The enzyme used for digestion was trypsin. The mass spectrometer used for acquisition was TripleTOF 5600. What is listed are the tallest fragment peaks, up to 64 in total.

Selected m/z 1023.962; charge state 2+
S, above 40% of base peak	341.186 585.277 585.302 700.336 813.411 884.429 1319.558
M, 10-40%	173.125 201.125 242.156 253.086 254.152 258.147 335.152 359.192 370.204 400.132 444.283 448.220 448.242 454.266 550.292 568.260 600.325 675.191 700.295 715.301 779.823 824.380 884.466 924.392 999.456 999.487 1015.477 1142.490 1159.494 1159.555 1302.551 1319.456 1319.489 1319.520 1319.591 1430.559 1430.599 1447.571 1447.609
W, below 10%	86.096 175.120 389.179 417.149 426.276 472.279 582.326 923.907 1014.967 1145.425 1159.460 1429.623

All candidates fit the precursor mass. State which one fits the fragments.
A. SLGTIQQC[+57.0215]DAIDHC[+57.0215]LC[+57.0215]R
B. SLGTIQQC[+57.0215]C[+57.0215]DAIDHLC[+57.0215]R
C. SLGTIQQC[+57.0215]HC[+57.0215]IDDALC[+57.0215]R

B (SLGTIQQC[+57.0215]C[+57.0215]DAIDHLC[+57.0215]R). b and y ions that find a matching peak: 12 for A, 16 for B and 12 for C.

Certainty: 0.99
Fragment annotation: 86.096 = imm(L/I); 173.125 = a2; 175.120 = y1; 201.125 = b2; 258.147 = b3; 335.152 = y2; 341.186 = b4-18; 359.192 = b4; 444.283 = a5; 448.242 = y3; 454.266 = b5-18; 472.279 = b5; 568.260 = y4-17; 582.326 = b6-18; 585.302 = y4; 600.325 = b6; 715.301 = y11-18^2; 779.823 = y12-17^2; 813.411 = y6; 884.429 = y7; 923.907 = y15^2; 999.456 = y8; 1014.967 = precursor-18^2; 1015.477 = precursor-18^2 M+1; 1142.490 = y9-17; 1159.494 = y9; 1319.520 = y10; 1430.559 = y11-17; 1447.571 = y11